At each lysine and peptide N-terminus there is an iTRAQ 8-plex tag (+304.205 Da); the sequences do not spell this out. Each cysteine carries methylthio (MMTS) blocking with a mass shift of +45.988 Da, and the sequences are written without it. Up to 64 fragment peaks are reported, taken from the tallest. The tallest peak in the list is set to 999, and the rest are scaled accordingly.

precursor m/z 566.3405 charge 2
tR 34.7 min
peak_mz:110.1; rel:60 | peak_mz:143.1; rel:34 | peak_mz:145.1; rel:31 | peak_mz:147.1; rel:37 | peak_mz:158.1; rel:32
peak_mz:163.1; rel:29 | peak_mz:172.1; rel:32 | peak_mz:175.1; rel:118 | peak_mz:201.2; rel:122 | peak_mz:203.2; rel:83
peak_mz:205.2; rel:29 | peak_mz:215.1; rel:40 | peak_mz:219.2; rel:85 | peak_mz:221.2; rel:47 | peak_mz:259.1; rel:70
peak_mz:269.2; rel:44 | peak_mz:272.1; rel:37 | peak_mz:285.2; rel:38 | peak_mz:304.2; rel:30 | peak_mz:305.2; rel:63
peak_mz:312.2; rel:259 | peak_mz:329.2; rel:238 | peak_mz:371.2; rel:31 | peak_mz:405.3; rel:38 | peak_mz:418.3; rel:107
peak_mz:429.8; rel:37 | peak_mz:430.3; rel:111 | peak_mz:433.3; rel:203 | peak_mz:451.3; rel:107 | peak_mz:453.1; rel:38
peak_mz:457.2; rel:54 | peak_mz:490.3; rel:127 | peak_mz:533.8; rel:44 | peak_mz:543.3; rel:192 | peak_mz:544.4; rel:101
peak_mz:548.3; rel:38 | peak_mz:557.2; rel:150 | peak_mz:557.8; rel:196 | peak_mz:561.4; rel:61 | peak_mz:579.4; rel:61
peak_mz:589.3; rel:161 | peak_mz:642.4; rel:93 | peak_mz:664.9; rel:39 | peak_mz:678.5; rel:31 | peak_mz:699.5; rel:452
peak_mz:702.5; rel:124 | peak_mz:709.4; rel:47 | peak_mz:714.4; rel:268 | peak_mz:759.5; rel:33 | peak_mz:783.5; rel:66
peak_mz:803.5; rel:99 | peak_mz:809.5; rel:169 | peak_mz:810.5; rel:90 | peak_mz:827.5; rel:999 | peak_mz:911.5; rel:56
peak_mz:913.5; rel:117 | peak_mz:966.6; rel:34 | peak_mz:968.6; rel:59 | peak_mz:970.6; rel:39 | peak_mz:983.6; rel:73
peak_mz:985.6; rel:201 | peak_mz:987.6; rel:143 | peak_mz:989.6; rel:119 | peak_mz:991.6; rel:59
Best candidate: QGVLTPGR
Confidence: firm
Molecular formula: C42[13C]7H86N15[15N]O14 | Cleavages seen: 6 of 7 | Precursor neutral mass: 1130.666 Da | Residues the ladder does not order: P6-G7
Matched peaks: y7 699.5; y3-NH3 312.2; y3 329.2; b1 433.3; y5 543.3; b3 589.3; parent-H2O++ 557.2; b2 490.3; b4 702.5; y1 175.1; y4 430.3; b5 803.5; y6 642.4; a3 561.4; y2-NH3 215.1; a1 405.3; y1-NH3 158.1

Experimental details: Sample: Vitis vinifera. Conditions of this sample: strain: 41B embryogenic cell line; material: nuclei of embryogenic suspension cells; medium: half-strength MS medium with glycerol, maltose and naphthoxyacetic acid; extract: NaCl fraction (nucleosolic proteins); itraq mix: wild type (4 channels) and VvMSA-RNAi (4 channels). The digestion used trypsin. The data come from LTQ Orbitrap Velos. MS2 resolution: low (0.5 m/z tolerance).